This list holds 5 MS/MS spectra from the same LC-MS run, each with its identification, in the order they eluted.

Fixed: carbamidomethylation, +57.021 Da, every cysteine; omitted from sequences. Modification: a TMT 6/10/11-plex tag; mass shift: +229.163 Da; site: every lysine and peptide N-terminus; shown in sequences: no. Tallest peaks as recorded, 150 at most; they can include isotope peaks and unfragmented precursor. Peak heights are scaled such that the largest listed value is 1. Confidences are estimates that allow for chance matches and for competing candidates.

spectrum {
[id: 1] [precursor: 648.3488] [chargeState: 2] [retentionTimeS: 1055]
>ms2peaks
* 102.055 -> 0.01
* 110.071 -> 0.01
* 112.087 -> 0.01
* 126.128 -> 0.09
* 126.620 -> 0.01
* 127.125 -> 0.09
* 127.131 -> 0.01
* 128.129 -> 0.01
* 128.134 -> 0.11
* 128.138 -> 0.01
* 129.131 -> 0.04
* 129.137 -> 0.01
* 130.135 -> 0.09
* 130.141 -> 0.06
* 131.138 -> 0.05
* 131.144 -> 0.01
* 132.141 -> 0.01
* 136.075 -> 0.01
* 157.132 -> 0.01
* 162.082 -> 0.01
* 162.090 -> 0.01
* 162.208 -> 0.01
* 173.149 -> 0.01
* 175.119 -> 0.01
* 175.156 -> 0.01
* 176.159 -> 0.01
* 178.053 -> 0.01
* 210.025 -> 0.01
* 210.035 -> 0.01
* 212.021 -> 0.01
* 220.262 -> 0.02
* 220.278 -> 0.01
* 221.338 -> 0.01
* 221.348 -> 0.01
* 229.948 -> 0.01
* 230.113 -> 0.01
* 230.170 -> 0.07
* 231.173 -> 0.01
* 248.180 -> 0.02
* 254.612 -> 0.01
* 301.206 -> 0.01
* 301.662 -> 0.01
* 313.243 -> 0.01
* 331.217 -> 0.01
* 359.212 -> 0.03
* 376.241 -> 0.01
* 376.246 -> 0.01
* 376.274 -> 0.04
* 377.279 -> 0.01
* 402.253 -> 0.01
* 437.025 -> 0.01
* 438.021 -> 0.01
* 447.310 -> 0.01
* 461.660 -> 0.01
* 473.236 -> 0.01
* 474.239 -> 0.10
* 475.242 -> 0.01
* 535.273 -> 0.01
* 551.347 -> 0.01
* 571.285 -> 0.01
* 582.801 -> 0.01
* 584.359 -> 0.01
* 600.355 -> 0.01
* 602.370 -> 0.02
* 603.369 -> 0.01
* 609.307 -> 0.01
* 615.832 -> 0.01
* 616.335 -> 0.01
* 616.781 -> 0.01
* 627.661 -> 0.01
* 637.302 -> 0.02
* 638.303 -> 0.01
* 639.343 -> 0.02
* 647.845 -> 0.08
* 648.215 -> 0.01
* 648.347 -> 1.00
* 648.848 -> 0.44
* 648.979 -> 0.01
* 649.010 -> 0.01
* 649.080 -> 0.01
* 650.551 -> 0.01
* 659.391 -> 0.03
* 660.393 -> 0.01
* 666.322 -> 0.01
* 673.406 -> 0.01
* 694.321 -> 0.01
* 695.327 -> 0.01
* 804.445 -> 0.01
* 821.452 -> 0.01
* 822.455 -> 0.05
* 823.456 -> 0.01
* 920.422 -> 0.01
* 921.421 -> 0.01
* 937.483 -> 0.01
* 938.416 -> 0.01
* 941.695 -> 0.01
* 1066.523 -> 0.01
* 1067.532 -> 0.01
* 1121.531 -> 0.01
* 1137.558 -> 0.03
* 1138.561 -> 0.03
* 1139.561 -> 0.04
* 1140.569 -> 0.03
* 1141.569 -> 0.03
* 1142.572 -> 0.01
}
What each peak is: 376.274 (y1 +K); 602.370 (y3 +PE); 659.391 (y4 +G); 822.455 (y5 +Y); 937.483 (y6 +D); 359.212 (b1 +E); 474.239 (b2 +D); 637.302 (b3 +Y); 694.321 (b4 +G); 920.422 (b6 +PE); 584.359 (y3-H2O); 804.445 (y5-H2O); 331.217 (a1); 609.307 (a3); 639.343 (prec-H2O^2); 648.347 (prec^2); 102.055 (immonium E); 136.075 (immonium Y); 230.170 (tag ion); 126.128 (tag reporter); 127.125 (tag reporter); 127.131 (tag reporter); 128.129 (tag reporter); 128.134 (tag reporter); 128.138 (tag reporter); 129.131 (tag reporter); 129.137 (tag reporter); 130.135 (tag reporter); 130.141 (tag reporter); 131.138 (tag reporter); 131.144 (tag reporter); 132.141 (tag reporter M+1); 231.173 (tag ion M+1); 377.279 (y1 M+1); 475.242 (b2 M+1); 603.369 (y3 M+1); 638.303 (b3 M+1); 648.848 (prec^2 M+1); 660.393 (y4 M+1); 695.327 (b4 M+1); 823.456 (y5 M+1); 921.421 (b6 M+1)
Putative peptide: EDYGPEK
Posterior probability: 0.98
Modifications: only the fixed ones
Backbone bonds with an ion: 5 of 6
Protein match: Uncharacterized protein (DQK91_13170, A0A6P1ZGG5)
Order taken from the database: P5-E6

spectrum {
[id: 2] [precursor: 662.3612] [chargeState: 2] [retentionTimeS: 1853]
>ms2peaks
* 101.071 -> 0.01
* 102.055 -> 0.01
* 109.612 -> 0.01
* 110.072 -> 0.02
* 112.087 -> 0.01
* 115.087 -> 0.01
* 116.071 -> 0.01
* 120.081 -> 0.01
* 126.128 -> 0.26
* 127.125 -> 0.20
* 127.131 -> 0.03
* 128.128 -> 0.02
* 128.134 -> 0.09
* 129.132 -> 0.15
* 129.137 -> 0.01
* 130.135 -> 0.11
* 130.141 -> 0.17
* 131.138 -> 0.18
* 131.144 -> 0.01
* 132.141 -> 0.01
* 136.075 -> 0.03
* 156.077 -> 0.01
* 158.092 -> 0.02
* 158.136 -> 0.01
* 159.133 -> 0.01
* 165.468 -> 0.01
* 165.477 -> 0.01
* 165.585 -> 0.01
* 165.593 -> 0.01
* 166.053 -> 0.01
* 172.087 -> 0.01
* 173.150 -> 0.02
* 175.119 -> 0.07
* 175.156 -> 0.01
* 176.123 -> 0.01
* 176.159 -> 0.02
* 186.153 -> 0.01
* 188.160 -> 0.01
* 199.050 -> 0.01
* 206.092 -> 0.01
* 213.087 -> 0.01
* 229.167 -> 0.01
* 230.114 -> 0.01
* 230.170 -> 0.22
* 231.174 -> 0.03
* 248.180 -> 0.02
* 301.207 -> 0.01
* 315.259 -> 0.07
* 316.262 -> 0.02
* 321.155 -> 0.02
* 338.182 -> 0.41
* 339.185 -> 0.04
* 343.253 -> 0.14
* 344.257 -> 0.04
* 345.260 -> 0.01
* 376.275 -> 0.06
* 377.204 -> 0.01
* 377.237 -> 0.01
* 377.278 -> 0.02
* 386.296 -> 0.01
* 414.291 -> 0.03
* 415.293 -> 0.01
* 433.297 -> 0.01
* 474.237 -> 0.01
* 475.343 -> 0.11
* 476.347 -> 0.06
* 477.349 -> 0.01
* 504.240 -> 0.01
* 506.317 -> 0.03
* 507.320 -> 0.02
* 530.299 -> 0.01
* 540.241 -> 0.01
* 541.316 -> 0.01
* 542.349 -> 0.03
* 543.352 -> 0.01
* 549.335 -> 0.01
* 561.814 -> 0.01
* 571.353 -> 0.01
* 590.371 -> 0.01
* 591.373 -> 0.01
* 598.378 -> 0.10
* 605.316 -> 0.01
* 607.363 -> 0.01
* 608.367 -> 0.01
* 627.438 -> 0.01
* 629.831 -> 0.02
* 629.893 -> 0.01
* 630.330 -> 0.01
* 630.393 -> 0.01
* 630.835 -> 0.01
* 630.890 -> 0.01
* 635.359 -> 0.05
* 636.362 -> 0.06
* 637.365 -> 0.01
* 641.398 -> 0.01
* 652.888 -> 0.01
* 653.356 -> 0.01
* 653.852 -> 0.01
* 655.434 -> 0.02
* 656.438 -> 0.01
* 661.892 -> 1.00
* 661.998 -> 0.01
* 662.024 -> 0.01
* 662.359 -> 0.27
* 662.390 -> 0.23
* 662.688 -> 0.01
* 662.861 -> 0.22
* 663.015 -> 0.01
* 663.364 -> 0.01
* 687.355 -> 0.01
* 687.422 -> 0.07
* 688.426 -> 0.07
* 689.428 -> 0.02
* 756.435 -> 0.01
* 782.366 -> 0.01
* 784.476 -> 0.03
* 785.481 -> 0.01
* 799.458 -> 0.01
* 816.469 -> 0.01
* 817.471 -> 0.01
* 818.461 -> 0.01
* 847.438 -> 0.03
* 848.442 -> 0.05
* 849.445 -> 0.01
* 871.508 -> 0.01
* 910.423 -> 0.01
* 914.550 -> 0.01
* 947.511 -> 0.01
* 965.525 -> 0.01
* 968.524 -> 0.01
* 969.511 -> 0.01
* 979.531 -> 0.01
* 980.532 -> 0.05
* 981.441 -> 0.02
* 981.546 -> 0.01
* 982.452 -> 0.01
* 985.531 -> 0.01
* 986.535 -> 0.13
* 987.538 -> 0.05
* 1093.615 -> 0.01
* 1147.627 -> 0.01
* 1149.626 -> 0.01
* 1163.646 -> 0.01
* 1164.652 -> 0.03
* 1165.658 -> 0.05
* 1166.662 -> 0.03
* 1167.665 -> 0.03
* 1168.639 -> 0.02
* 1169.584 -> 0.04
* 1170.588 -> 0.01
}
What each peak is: 175.119 (y1 +R); 338.182 (y2 +Y); 540.241 (y4 +SD); 782.366 (y6 +LE); 910.423 (y7 +Q); 343.253 (b1 +L); 414.291 (b2 +A); 542.349 (b3 +Q); 655.434 (b4 +L); 784.476 (b5 +E); 871.508 (b6 +S); 986.535 (b7 +D); 158.092 (y1-NH3); 321.155 (y2-NH3); 968.524 (b7-H2O); 969.511 (b7-NH3); 315.259 (a1); 386.296 (a2); 627.438 (a4); 653.356 (prec-H2O^2); 662.359 (prec^2); 101.071 (immonium Q); 102.055 (immonium E); 112.087 (immonium R-NH3); 136.075 (immonium Y); 230.170 (tag ion); 126.128 (tag reporter); 127.125 (tag reporter); 127.131 (tag reporter); 128.128 (tag reporter); 128.134 (tag reporter); 129.132 (tag reporter); 129.137 (tag reporter); 130.135 (tag reporter); 130.141 (tag reporter); 131.138 (tag reporter); 131.144 (tag reporter); 132.141 (tag reporter M+1); 176.123 (y1 M+1); 231.174 (tag ion M+1); 316.262 (a1 M+1); 339.185 (y2 M+1); 344.257 (b1 M+1); 345.260 (b1 M+2); 415.293 (b2 M+1); 543.352 (b3 M+1); 656.438 (b4 M+1); 662.861 (prec^2 M+1); 663.364 (prec^2 M+2); 785.481 (b5 M+1); 987.538 (b7 M+1)
Putative peptide: LAQLESDYR
Posterior probability: 0.99
Modifications: only the fixed ones
Backbone bonds with an ion: 8 of 8
Order taken from the database: none

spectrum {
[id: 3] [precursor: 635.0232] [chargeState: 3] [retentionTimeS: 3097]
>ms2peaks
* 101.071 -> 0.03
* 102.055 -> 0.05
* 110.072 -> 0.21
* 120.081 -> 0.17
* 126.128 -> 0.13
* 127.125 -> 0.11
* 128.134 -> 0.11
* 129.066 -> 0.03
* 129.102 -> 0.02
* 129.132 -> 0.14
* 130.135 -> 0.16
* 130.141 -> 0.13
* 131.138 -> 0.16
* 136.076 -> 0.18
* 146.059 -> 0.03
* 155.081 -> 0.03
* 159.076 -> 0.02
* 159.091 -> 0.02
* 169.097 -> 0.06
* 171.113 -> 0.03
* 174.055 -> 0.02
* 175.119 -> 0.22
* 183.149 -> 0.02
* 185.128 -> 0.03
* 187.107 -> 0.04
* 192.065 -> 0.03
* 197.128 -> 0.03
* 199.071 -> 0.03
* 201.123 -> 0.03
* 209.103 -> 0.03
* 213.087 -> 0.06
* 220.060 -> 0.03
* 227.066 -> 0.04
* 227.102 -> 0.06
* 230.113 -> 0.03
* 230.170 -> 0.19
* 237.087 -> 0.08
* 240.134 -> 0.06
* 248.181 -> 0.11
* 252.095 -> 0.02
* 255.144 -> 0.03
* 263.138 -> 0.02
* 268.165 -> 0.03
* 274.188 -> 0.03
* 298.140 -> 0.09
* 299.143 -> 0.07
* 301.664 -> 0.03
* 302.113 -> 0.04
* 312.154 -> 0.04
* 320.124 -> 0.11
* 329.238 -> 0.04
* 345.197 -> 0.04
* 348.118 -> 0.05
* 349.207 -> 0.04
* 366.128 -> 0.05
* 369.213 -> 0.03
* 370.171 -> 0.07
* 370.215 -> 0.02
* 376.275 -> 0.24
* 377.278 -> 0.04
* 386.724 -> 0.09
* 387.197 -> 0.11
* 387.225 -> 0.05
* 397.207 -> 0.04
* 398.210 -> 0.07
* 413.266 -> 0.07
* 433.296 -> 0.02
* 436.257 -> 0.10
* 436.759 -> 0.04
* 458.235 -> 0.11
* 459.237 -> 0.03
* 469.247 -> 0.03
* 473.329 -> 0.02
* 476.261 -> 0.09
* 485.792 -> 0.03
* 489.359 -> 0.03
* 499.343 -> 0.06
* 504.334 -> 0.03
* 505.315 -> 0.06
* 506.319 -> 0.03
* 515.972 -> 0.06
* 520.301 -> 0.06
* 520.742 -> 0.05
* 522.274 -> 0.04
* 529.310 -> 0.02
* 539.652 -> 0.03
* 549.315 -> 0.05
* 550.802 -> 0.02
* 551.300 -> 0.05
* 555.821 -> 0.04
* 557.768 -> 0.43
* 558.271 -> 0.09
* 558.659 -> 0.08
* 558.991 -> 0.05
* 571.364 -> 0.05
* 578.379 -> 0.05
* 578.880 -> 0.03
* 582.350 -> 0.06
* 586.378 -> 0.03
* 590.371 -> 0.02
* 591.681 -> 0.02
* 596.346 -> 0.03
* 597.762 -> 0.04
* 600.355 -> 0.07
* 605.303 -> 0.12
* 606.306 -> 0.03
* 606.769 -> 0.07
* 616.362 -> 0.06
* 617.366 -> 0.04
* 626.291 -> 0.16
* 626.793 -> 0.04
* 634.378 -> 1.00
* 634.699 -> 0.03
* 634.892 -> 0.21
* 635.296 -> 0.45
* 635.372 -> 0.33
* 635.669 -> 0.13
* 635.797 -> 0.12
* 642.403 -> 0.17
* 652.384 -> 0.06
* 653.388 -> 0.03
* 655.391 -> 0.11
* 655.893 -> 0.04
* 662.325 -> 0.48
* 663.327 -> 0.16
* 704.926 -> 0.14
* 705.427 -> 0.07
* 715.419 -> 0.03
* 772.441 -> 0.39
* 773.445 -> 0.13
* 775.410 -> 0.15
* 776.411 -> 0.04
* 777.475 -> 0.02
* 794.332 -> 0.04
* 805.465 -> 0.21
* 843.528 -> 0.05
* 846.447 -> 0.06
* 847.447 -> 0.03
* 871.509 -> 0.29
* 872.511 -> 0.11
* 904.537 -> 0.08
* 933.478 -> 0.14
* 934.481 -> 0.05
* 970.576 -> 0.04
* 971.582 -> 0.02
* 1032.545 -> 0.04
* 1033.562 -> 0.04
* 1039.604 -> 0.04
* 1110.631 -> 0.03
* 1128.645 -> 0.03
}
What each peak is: 175.119 (y1 +R); 387.197 (y3 +PD); 458.235 (y4 +A); 605.303 (y5 +F); 662.325 (y6 +G); 775.410 (y7 +L); 846.447 (y8 +A); 933.478 (y9 +S); 1032.545 (y10 +V); 499.343 (b3 +LGV); 586.378 (b4 +S); 715.419 (b5 +E); 772.441 (b6 +G); 871.509 (b7 +V); 970.576 (b8 +V); 1128.645 (b10 +SA); 370.171 (y3-NH3); 1039.604 (b9-H2O); 1110.631 (b10-H2O); 102.055 (immonium E); 120.081 (immonium F); 230.170 (tag ion); 126.128 (tag reporter); 127.125 (tag reporter); 128.134 (tag reporter); 129.132 (tag reporter); 130.135 (tag reporter); 130.141 (tag reporter); 131.138 (tag reporter); 459.237 (y4 M+1); 606.306 (y5 M+1); 663.327 (y6 M+1); 773.445 (b6 M+1); 776.411 (y7 M+1); 847.447 (y8 M+1); 872.511 (b7 M+1); 934.481 (y9 M+1); 971.582 (b8 M+1)
Putative peptide: LGVSEGVVSALGFAPDR
Posterior probability: 0.99
Modifications: only the fixed ones
Backbone bonds with an ion: 13 of 16
Order taken from the database: L1-V3, P15-D16

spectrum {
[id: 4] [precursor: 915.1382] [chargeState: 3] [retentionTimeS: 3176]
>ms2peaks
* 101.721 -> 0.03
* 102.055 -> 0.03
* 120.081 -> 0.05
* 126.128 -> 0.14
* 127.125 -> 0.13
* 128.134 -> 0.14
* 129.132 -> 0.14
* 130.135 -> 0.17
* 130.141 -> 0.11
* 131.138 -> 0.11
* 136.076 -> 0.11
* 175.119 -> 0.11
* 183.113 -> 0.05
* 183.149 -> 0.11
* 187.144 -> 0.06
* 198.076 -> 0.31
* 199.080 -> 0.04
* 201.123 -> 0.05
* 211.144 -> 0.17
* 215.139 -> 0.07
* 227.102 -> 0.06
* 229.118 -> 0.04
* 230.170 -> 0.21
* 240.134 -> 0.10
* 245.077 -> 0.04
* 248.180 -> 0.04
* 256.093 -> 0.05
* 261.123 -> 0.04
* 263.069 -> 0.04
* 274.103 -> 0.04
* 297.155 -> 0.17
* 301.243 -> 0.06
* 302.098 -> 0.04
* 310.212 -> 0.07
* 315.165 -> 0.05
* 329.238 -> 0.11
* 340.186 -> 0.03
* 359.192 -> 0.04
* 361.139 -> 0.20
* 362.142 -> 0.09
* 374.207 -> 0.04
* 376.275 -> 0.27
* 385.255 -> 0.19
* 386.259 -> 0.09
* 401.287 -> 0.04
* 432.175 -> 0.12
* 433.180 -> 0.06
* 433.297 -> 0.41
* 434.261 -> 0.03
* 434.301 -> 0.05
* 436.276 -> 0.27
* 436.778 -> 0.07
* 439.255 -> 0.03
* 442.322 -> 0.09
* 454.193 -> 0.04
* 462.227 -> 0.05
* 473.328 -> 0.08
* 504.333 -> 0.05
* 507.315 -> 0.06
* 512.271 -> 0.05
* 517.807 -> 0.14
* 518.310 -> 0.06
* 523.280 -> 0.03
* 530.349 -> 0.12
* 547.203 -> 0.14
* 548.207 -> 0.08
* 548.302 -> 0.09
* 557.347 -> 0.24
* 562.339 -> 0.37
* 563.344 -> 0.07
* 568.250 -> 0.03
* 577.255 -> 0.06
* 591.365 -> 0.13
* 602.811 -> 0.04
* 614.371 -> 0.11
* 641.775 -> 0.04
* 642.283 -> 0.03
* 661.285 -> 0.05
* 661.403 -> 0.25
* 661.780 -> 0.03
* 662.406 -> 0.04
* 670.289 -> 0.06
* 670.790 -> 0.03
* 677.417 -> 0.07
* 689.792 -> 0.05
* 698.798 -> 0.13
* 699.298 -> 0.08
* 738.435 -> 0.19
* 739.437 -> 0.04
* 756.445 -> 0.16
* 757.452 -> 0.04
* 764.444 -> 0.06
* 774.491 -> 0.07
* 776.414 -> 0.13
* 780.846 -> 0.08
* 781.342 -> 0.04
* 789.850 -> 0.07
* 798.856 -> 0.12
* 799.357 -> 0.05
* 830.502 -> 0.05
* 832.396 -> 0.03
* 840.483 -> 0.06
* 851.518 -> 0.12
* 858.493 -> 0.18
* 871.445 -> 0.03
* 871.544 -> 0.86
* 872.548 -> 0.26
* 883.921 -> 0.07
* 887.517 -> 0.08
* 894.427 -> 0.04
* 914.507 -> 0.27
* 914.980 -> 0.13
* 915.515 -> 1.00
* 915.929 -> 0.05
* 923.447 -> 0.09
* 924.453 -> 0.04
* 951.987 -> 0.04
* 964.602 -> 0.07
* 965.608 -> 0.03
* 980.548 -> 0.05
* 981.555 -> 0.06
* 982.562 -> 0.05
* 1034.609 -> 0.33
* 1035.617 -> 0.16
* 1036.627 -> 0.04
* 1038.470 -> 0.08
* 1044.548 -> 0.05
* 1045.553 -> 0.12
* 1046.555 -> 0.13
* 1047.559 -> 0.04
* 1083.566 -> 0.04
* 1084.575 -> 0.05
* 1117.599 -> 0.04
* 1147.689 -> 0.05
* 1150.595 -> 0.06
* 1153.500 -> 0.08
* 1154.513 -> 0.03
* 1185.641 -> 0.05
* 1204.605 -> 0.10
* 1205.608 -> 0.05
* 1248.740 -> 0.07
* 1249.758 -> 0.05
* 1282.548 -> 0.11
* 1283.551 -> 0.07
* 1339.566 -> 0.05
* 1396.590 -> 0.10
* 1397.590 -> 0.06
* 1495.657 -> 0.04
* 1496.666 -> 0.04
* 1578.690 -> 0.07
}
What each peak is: 376.275 (y1 +K); 433.297 (y2 +G); 562.339 (y3 +E); 661.403 (y4 +V); 774.491 (y5 +L); 871.544 (y6 +P); 436.276 (y6^2); 1034.609 (y7 +Y); 517.807 (y7^2); 1147.689 (y8 +I); 1248.740 (y9 +T); 434.261 (b2 +GF); 548.302 (b3 +N); 776.414 (b5 +LD); 923.447 (b6 +M[Oxidation]); 1038.470 (b7 +D); 1153.500 (b8 +D); 1282.548 (b9 +E); 1339.566 (b10 +G); 1396.590 (b11 +G); 1495.657 (b12 +V); 1578.690 (b13-H2O); 302.098 (internal DEG); 310.212 (internal PLV); 315.165 (internal GGVT); 374.207 (internal IYP); 439.255 (internal PLVE); 102.055 (immonium E); 120.081 (immonium F); 136.076 (immonium Y); 230.170 (tag ion); 126.128 (tag reporter); 127.125 (tag reporter); 128.134 (tag reporter); 129.132 (tag reporter); 130.135 (tag reporter); 130.141 (tag reporter); 131.138 (tag reporter); 434.301 (y2 M+1); 436.778 (y6^2 M+1); 518.310 (y7^2 M+1); 563.344 (y3 M+1); 662.406 (y4 M+1); 872.548 (y6 M+1); 924.453 (b6 M+1); 1035.617 (y7 M+1); 1036.627 (y7 M+2); 1154.513 (b8 M+1); 1283.551 (b9 M+1); 1397.590 (b11 M+1); 1496.666 (b12 M+1)
Putative peptide: GFNLDM[Oxidation]DDEGGVTIYPLVEGK
Posterior probability: 0.99
Modifications: oxidation on M6
Backbone bonds with an ion: 18 of 20
Protein match: endopeptidase La (DQK91_03750, A0A6P1ZN64)
Order taken from the database: G1-F2, L4-D5

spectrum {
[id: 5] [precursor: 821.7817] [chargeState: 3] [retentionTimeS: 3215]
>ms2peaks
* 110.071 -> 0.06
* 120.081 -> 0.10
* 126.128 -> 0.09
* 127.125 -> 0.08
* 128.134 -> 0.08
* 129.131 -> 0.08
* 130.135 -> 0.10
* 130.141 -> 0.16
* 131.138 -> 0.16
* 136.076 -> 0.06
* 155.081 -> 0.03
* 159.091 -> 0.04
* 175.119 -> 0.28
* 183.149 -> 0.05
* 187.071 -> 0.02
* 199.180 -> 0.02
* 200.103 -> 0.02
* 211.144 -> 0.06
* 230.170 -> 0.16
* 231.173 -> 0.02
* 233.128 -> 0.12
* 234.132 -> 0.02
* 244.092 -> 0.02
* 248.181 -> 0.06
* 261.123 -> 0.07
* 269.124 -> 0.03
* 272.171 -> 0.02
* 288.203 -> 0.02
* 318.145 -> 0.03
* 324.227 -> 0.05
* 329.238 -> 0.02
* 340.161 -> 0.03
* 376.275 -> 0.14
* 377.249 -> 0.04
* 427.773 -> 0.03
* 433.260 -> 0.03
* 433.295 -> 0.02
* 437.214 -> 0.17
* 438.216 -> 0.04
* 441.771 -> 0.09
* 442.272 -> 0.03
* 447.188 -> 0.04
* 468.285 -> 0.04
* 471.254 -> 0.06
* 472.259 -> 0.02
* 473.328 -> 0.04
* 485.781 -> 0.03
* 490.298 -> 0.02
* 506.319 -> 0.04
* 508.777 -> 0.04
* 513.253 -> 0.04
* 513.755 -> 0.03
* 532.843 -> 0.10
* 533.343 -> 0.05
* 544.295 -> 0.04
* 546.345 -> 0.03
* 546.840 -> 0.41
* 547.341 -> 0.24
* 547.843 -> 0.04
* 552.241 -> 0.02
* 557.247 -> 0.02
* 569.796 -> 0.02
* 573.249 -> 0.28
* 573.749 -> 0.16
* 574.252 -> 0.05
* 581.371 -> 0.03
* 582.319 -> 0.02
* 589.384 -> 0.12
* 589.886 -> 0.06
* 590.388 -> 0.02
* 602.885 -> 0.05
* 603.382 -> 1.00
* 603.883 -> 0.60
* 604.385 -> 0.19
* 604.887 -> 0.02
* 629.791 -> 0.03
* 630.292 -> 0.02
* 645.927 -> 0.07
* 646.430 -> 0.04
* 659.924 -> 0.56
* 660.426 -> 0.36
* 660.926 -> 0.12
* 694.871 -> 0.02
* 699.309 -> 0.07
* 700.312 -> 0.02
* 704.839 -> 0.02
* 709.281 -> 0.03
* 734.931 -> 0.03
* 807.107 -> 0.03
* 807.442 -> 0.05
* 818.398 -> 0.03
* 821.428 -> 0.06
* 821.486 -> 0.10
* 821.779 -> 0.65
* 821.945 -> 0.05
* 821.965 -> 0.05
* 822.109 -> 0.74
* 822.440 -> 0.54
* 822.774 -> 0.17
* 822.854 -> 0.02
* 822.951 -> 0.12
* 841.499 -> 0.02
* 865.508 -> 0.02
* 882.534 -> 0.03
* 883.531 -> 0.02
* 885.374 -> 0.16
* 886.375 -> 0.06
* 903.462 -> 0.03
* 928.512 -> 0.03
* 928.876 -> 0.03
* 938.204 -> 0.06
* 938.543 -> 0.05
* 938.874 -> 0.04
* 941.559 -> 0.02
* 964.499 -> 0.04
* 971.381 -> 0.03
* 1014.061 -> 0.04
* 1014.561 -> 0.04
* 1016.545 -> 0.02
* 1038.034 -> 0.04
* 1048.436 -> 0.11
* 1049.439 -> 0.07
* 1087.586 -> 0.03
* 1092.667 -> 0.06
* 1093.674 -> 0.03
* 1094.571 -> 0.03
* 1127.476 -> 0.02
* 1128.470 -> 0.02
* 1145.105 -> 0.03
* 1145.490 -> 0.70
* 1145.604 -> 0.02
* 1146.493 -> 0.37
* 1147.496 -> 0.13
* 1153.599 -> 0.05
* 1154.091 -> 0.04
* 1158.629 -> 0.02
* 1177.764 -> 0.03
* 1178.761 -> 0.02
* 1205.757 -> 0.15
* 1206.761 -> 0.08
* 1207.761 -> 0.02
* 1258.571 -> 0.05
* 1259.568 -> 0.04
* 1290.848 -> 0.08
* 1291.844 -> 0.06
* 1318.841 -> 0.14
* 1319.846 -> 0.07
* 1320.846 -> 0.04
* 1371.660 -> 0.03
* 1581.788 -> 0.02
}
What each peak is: 175.119 (y1 +R); 437.214 (y3 +FD); 552.241 (y4 +D); 699.309 (y5 +F); 885.374 (y7 +GE); 1048.436 (y8 +Y); 1145.490 (y9 +P); 573.249 (y9^2); 1258.571 (y10 +I); 629.791 (y10^2); 1371.660 (y11 +L); 1581.788 (y13 +PL); 882.534 (b6); 441.771 (b6^2); 490.298 (b7^2 +P); 1092.667 (b8 +L); 546.840 (b8^2); 1205.757 (b9 +L); 603.382 (b9^2); 1318.841 (b10 +I); 659.924 (b10^2); 1014.061 (b16^2); 1087.586 (b17^2 +F); 1145.105 (b18^2 +D); 1127.476 (y9-H2O); 865.508 (b6-NH3); 433.260 (b6-NH3^2); 1177.764 (a9); 1290.848 (a10); 821.779 (prec^3); 183.149 (internal PL-CO); 187.071 (internal GE); 211.144 (internal PL); 233.128 (internal PY-CO); 261.123 (internal PY); 318.145 (internal PYG); 324.227 (internal PLL); 447.188 (internal PYGE); 709.281 (internal PYGEFD); 120.081 (immonium F); 136.076 (immonium Y); 230.170 (tag ion); 126.128 (tag reporter); 127.125 (tag reporter); 128.134 (tag reporter); 129.131 (tag reporter); 130.135 (tag reporter); 130.141 (tag reporter); 131.138 (tag reporter); 231.173 (tag ion M+1); 234.132 (internal PY-CO M+1); 438.216 (y3 M+1); 442.272 (b6^2 M+1); 547.341 (b8^2 M+1); 547.843 (b8^2 M+2); 573.749 (y9^2 M+1); 574.252 (y9^2 M+2); 603.883 (b9^2 M+1); 604.385 (b9^2 M+2); 604.887 (b9^2 M+3); 630.292 (y10^2 M+1); 660.426 (b10^2 M+1); 660.926 (b10^2 M+2); 700.312 (y5 M+1); 822.109 (prec^3 M+1); 822.440 (prec^3 M+2); 822.774 (prec^3 M+3); 883.531 (b6 M+1); 886.375 (y7 M+1); 1014.561 (b16^2 M+1); 1049.439 (y8 M+1); 1093.674 (b8 M+1); 1128.470 (y9-H2O M+1); 1145.604 (b18^2 M+1); 1146.493 (y9 M+1); 1147.496 (y9 M+2); 1178.761 (a9 M+1); 1206.761 (b9 M+1); 1207.761 (b9 M+2); 1259.568 (y10 M+1); 1291.844 (a10 M+1); 1319.846 (b10 M+1); 1320.846 (b10 M+2)
Putative peptide: GRPQITPLLIPYGEFDFDR
Posterior probability: 0.99
Modifications: only the fixed ones
Backbone bonds with an ion: 12 of 18
Protein match: Peptidase C39 domain-containing protein (E8L03_20165, A0ABX6NK89)
Order taken from the database: G1-T6, G13-E14

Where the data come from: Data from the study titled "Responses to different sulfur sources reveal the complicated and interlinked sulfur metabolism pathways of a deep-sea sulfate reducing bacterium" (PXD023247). Sample from Oceanidesulfovibrio marinus. The sample: run type: fraction series; strain: CS1; material: cells. Proteins were cut into peptides with trypsin. Mass spectrometer: Q Exactive Plus. Fragmentation method: HCD.